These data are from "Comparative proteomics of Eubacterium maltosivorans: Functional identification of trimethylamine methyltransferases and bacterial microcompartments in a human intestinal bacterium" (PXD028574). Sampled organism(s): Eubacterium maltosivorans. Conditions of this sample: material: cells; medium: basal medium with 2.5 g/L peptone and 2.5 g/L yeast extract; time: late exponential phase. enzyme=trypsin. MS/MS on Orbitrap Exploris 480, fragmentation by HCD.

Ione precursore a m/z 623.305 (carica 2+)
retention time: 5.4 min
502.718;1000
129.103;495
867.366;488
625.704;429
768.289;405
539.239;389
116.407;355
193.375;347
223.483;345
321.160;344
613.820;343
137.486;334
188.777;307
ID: KLHVNDMSC[+71.0371]K, 0.75
Peak annotations: 129.103 (y1-H2O) | 321.160 (y2) | 502.718 (y8^2) | 539.239 (y4) | 768.289 (y6) | 867.366 (y7)